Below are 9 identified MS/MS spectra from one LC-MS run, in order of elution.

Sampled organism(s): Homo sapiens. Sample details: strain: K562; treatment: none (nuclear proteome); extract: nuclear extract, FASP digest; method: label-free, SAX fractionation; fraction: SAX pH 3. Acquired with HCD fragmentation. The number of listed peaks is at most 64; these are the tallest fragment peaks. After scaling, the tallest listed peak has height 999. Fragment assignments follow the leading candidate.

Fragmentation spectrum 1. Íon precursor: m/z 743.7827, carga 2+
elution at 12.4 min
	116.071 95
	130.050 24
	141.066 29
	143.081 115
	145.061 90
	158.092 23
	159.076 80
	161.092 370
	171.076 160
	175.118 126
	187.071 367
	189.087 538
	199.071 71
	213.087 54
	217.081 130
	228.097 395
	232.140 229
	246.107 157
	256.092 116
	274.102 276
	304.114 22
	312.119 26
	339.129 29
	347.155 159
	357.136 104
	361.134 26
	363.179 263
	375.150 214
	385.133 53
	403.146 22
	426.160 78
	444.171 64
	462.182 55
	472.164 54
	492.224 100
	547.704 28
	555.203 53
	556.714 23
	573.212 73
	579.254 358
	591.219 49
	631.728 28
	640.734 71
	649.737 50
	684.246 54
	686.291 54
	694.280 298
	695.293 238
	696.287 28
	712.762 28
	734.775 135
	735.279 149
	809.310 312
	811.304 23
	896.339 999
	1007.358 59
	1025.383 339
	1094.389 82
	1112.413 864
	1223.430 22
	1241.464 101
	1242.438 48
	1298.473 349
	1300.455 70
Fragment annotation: 175.118 -> y1, 232.140 -> y2, 363.179 -> y3, 492.224 -> y4, 579.254 -> y5, 694.280 -> y6, 809.310 -> y7, 896.339 -> y8, 1025.383 -> y9, 1112.413 -> y10, 556.714 -> y10^2+, 1241.464 -> y11, 1298.473 -> y12, 649.737 -> y12^2+, 189.087 -> b2, 246.107 -> b3, 375.150 -> b4, 462.182 -> b5, 591.219 -> b6, 158.092 -> y1-NH3, 547.704 -> y10-H2O^2+, 640.734 -> y12-H2O^2+, 684.246 -> y13-H2O^2+, 171.076 -> b2-H2O, 228.097 -> b3-H2O, 357.136 -> b4-H2O, 444.171 -> b5-H2O, 573.212 -> b6-H2O, 161.092 -> a2, 347.155 -> a4, 734.775 -> p-H2O^2+, 145.061 -> internal SG, 159.076 -> internal GE-CO, 187.071 -> internal GE, 199.071 -> internal ES-H2O, 217.081 -> internal ES, 256.092 -> internal SGE-H2O, 274.102 -> internal SGE, 304.114 -> internal SES, 361.134 -> internal SGES, 403.146 -> internal GESE, 735.279 -> p-H2O^2+ 13C
Best candidate: TSGESESDDSEMGR
Conf.: 0.99
Modified residues: none
Monoisotopic mass: 1485.5525 Da
Organism: Homo sapiens
Precursor neutral mass: 1485.551 Da
Residues whose order the peaks leave open: T1-S2

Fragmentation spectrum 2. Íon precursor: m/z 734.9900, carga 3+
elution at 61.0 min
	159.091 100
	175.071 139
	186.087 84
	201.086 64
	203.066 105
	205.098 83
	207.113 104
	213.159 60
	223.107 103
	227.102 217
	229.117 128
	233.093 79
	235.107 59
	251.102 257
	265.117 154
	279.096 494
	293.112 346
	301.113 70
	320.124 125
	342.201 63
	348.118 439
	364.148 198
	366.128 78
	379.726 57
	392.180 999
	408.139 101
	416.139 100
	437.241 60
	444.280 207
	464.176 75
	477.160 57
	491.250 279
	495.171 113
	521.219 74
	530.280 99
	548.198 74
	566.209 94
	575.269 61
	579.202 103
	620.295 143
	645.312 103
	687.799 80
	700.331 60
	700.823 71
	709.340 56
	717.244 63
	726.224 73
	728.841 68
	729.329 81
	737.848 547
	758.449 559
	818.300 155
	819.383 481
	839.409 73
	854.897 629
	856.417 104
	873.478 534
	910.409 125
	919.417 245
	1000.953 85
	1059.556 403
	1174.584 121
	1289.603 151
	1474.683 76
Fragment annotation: 444.280 -> y4, 758.449 -> y7, 379.726 -> y7^2+, 873.478 -> y8, 437.241 -> y8^2+, 1059.556 -> y9, 530.280 -> y9^2+, 1174.584 -> y10, 1289.603 -> y11, 645.312 -> y11^2+, 709.340 -> y12^2+, 1474.683 -> y13, 737.848 -> y13^2+, 819.383 -> y14^2+, 854.897 -> y15^2+, 919.417 -> y16^2+, 1000.953 -> y17^2+, 203.066 -> b2, 366.128 -> b3, 495.171 -> b4, 566.209 -> b5, 700.331 -> y12-H2O^2+, 700.823 -> y12-NH3^2+, 728.841 -> y13-H2O^2+, 910.409 -> y16-H2O^2+, 348.118 -> b3-H2O, 477.160 -> b4-H2O, 548.198 -> b5-H2O, 175.071 -> a2, 186.087 -> internal GQ, 201.086 -> internal EA, 207.113 -> internal AY-CO, 223.107 -> internal SY-CO, 233.093 -> internal SY-H2O, 235.107 -> internal AY, 251.102 -> internal SY, 265.117 -> internal YE-CO, 293.112 -> internal YE, 301.113 -> internal GQD, 364.148 -> internal YEA, 416.139 -> internal GQDD, 464.176 -> internal YGQD, 159.091 -> imm W
Best candidate: DSYEAYGQDDWN(+0.98)GTRPSLK
Conf.: 0.99
Modified residues: deamidation on N12
Monoisotopic mass: 2201.9502 Da
Organism: Homo sapiens
Precursor neutral mass: 2201.948 Da
Residues whose order the peaks leave open: D1-S2, G13-R15, P16-K19

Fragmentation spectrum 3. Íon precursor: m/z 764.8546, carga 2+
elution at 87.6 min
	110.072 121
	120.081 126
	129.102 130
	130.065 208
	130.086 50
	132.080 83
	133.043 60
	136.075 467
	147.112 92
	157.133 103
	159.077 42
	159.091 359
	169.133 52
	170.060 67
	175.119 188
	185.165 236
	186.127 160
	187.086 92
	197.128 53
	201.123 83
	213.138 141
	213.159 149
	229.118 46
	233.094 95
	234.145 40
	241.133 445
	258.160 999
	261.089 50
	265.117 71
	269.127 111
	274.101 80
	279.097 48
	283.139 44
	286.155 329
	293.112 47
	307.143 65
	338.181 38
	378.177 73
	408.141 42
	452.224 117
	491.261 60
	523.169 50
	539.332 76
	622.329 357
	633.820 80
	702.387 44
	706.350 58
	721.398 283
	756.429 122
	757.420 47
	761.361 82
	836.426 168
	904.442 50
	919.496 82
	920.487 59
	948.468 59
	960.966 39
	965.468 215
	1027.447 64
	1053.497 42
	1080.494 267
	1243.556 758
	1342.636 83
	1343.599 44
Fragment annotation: 175.119 -> y1, 338.181 -> y2, 452.224 -> y3, 622.329 -> y5, 721.398 -> y6, 836.426 -> y7, 965.468 -> y8, 1080.494 -> y9, 1243.556 -> y10, 1342.636 -> y11, 286.155 -> b2, 258.160 -> a2, 279.097 -> internal YD, 408.141 -> internal YDE, 523.169 -> internal YDED, 136.075 -> imm Y, 159.091 -> imm W
Best candidate: WVYDEDVGINYR
Conf.: 0.99
Modified residues: none
Monoisotopic mass: 1527.6994 Da
Organism: Homo sapiens
Precursor neutral mass: 1527.695 Da
Residues whose order the peaks leave open: G8-I9

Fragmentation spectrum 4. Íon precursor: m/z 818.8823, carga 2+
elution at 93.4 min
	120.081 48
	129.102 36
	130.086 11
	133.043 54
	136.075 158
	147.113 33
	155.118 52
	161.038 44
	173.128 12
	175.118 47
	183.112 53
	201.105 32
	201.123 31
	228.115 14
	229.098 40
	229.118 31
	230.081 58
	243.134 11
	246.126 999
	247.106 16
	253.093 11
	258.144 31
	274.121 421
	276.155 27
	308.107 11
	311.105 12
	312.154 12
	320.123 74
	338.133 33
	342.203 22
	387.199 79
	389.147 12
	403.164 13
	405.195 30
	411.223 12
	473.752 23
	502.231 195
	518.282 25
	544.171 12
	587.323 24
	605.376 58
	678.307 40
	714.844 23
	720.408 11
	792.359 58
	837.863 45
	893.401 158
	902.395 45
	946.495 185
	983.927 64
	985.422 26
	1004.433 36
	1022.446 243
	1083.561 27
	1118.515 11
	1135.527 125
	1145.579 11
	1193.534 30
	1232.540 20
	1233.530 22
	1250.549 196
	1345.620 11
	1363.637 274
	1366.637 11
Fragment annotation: 147.113 -> y1, 276.155 -> y2, 405.195 -> y3, 518.282 -> y4, 678.307 -> y5, 792.359 -> y6, 893.401 -> y7, 1022.446 -> y8, 1135.527 -> y9, 1250.549 -> y10, 1363.637 -> y11, 274.121 -> b2, 387.199 -> b3, 502.231 -> b4, 129.102 -> y1-H2O, 130.086 -> y1-NH3, 258.144 -> y2-H2O, 1004.433 -> y8-H2O, 1118.515 -> y9-NH3, 1232.540 -> y10-H2O, 1233.530 -> y10-NH3, 1345.620 -> y11-H2O, 133.043 -> a1, 246.126 -> a2, 201.123 -> internal LD-CO, 229.118 -> internal LD, 243.134 -> internal IE, 342.203 -> internal ILD, 403.164 -> internal C(+57.02)LE
Best candidate: C(+57.02)ILDIETNC(+57.02)LEEK
Conf.: 0.99
Modified residues: carbamidomethylation on C1 and carbamidomethylation on C9
Monoisotopic mass: 1635.7484 Da
Organism: Homo sapiens
Precursor neutral mass: 1635.750 Da
Residues whose order the peaks leave open: C1-I2
Another precursor seems to contribute: SSYM(+15.99)YEMDDTEHPEDGIFIR (3+, m/z 817.68): 175.118 -> y1, 338.133 -> b3, 605.376 -> y5, 946.495 -> y8, 1083.561 -> y9

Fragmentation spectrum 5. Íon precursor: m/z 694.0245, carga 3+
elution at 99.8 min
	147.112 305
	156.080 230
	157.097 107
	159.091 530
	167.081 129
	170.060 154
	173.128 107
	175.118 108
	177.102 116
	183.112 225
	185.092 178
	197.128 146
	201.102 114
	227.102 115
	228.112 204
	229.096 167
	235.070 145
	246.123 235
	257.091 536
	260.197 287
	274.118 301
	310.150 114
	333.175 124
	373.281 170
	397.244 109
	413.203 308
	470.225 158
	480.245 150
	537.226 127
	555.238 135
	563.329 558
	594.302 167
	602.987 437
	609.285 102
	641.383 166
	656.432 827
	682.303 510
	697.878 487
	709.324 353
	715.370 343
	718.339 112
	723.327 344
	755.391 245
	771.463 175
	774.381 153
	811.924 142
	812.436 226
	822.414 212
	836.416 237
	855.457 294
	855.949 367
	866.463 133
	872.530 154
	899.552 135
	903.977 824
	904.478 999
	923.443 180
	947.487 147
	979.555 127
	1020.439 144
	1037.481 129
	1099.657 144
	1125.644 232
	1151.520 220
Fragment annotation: 147.112 -> y1, 260.197 -> y2, 373.281 -> y3, 656.432 -> y6, 771.463 -> y7, 899.552 -> y8, 1125.644 -> y10, 563.329 -> y10^2+, 697.878 -> y13^2+, 755.391 -> y14^2+, 811.924 -> y15^2+, 855.457 -> y16^2+, 903.977 -> y17^2+, 602.987 -> y17^3+, 947.487 -> y18^2+, 274.118 -> b2, 246.123 -> a2, 397.244 -> internal PSVL, 413.203 -> internal PSLD, 470.225 -> internal DPEK, 682.303 -> internal PDPEKD, 159.091 -> imm W, 904.478 -> y17^2+ 13C
Best candidate: WSPSLDGPDPEKDPSVLIK
Conf.: 0.99
Modified residues: none
Monoisotopic mass: 2079.0524 Da
Organism: Homo sapiens
Precursor neutral mass: 2079.052 Da
Residues whose order the peaks leave open: G7-D9, P10-E11, P14-V16

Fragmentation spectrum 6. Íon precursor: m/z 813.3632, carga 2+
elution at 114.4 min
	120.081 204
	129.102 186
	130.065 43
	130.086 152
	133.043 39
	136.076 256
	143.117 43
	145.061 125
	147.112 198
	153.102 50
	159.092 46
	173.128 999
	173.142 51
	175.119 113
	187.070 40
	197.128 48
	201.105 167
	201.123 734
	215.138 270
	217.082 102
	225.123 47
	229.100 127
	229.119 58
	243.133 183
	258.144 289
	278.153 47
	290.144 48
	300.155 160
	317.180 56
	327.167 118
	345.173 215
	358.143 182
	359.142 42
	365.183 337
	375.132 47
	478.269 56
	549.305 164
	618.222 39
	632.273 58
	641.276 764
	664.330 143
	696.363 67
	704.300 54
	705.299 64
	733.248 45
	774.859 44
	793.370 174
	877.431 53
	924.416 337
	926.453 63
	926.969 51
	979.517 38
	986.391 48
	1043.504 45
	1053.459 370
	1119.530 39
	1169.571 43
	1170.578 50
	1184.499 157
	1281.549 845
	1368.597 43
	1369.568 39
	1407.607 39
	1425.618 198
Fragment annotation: 147.112 -> y1, 278.153 -> y2, 365.183 -> y3, 478.269 -> y4, 549.305 -> y5, 664.330 -> y6, 793.370 -> y7, 924.416 -> y8, 1053.459 -> y9, 1184.499 -> y10, 1281.549 -> y11, 641.276 -> y11^2+, 201.123 -> b2, 258.144 -> b3, 345.173 -> b4, 129.102 -> y1-H2O, 130.086 -> y1-NH3, 632.273 -> y11-H2O^2+, 1407.607 -> y13-H2O, 704.300 -> y13-H2O^2+, 327.167 -> b4-H2O, 173.128 -> a2, 317.180 -> a4, 145.061 -> internal GS, 187.070 -> internal DA, 201.105 -> internal PM-CO, 229.100 -> internal PM, 300.155 -> internal DAL, 358.143 -> internal PME, 618.222 -> internal PMEME, 733.248 -> internal PMEMED
Best candidate: SLGSPMEMEDALSMK
Conf.: 0.99
Modified residues: none
Monoisotopic mass: 1624.7147 Da
Organism: Homo sapiens
Precursor neutral mass: 1624.712 Da
Residues whose order the peaks leave open: S1-L2

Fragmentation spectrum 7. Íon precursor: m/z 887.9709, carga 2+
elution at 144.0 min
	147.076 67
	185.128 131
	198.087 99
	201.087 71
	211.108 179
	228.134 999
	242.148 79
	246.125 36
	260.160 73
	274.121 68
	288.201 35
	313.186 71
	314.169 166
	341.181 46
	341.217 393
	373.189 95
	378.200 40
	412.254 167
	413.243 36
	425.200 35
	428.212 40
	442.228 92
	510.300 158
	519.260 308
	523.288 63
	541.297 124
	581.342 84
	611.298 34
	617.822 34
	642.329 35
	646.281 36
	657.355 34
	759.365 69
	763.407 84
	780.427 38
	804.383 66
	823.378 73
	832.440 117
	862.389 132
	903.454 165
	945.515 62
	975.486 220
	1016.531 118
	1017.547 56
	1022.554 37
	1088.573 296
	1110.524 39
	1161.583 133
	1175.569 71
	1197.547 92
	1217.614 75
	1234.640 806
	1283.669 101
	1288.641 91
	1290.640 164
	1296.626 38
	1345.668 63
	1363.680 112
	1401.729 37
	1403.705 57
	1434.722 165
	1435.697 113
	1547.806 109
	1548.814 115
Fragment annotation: 147.076 -> y1, 260.160 -> y2, 510.300 -> y4, 581.342 -> y5, 780.427 -> y7, 1022.554 -> y9, 1234.640 -> y11, 617.822 -> y11^2+, 1363.680 -> y12, 1434.722 -> y13, 1547.806 -> y14, 228.134 -> b2, 341.217 -> b3, 412.254 -> b4, 541.297 -> b5, 242.148 -> y2-H2O, 763.407 -> y7-NH3, 1217.614 -> y11-NH3, 1345.668 -> y12-H2O, 211.108 -> b2-NH3, 523.288 -> b5-H2O, 185.128 -> internal LA, 201.087 -> internal AE, 313.186 -> internal QLA, 314.169 -> internal LAE, 442.228 -> internal QLAE, 1548.814 -> y14 13C
Best candidate: VQLAEPDLEQAAHLIQ
Conf.: 0.99
Modified residues: none
Monoisotopic mass: 1773.9261 Da
Organism: Homo sapiens
Precursor neutral mass: 1773.927 Da
Residues whose order the peaks leave open: V1-Q2, P6-D7, L8-E9, Q10-A11, H13-L14

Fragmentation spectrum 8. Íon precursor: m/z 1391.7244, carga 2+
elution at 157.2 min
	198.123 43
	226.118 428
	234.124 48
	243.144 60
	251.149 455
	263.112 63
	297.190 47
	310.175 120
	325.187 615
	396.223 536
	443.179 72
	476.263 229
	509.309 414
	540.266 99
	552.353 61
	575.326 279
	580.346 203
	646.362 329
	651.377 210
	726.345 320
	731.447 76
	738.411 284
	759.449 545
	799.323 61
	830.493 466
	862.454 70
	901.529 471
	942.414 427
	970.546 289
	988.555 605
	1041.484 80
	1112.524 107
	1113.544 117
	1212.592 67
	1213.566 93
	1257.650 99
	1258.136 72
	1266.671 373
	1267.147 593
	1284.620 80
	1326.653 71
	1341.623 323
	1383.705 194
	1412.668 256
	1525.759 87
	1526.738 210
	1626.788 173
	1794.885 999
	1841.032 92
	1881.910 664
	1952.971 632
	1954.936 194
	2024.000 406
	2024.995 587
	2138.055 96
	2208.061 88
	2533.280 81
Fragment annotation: 310.175 -> y2, 540.266 -> y4, 726.345 -> y5, 942.414 -> y7, 1041.484 -> y8, 1112.524 -> y9, 1213.566 -> y10, 1284.620 -> y11, 1341.623 -> y12, 1412.668 -> y13, 1525.759 -> y14, 1626.788 -> y15, 1794.885 -> y17, 1881.910 -> y18, 1952.971 -> y19, 2024.000 -> y20, 1266.671 -> y25^2+, 251.149 -> b2, 476.263 -> b4, 575.326 -> b5, 646.362 -> b6, 759.449 -> b7, 830.493 -> b8, 901.529 -> b9, 988.555 -> b10, 1841.032 -> b20, 1257.650 -> y25-H2O^2+, 1258.136 -> y25-NH3^2+, 1326.653 -> y26-NH3^2+, 970.546 -> b10-H2O, 198.123 -> internal PQ-CO, 226.118 -> internal PQ, 325.187 -> internal PQV, 396.223 -> internal PQVA, 509.309 -> internal PQVAI, 580.346 -> internal PQVAIA, 2024.995 -> y20 13C
Best candidate: IHPQVAIAASPATLAGATAVSEWTEYK
Conf.: 0.99
Modified residues: none
Monoisotopic mass: 2781.4337 Da
Organism: Homo sapiens
Precursor neutral mass: 2781.434 Da
Residues whose order the peaks leave open: I1-H2, P3-Q4, P11-A12, S21-E22, T24-E25, Y26-K27

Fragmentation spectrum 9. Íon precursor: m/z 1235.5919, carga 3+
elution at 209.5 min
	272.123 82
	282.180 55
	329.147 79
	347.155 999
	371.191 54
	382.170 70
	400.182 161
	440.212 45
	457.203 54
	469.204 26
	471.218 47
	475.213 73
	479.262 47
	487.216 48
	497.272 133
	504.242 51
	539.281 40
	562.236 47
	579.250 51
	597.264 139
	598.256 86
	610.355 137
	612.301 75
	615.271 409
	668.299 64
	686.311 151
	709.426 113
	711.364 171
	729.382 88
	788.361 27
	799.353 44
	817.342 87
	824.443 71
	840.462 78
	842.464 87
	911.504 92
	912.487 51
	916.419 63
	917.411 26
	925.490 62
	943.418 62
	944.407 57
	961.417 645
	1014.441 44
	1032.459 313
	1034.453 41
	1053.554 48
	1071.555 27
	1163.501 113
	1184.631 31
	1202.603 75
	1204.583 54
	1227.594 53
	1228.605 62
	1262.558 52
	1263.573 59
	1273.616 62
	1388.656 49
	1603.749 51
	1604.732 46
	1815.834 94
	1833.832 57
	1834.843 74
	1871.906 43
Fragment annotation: 347.155 -> y4, 475.213 -> y5, 562.236 -> y6, 961.417 -> y10, 1032.459 -> y11, 1163.501 -> y12, 1262.558 -> y13, 1871.906 -> y19, 272.123 -> b3, 371.191 -> b4, 729.382 -> b8, 842.464 -> b9, 1071.555 -> b11, 1202.603 -> b12, 1273.616 -> b13, 1388.656 -> b14, 1603.749 -> b16, 1833.832 -> b18, 329.147 -> y4-H2O, 457.203 -> y5-H2O, 943.418 -> y10-H2O, 944.407 -> y10-NH3, 1014.441 -> y11-H2O, 612.301 -> b7-H2O, 711.364 -> b8-H2O, 824.443 -> b9-H2O, 925.490 -> b10-H2O, 1053.554 -> b11-H2O, 1815.834 -> b18-H2O, 282.180 -> internal PAL, 400.182 -> internal PSSQ, 487.216 -> internal PSSQS, 497.272 -> internal PALSQ, 610.355 -> internal PALSQI, 615.271 -> internal PSSQSQ, 1834.843 -> b18 13C
Best candidate: AEAVATSVLTQMADQSTEPALSQIVMAPSSQSQPSGS
Conf.: 0.90
Modified residues: none
Monoisotopic mass: 3703.7557 Da
Organism: Homo sapiens
Precursor neutral mass: 3703.754 Da
Residues whose order the peaks leave open: A1-A3, A5-V8, T10-Q11, Q15-S16, T17-E18, P19-I24, P28-Q31, P34-S37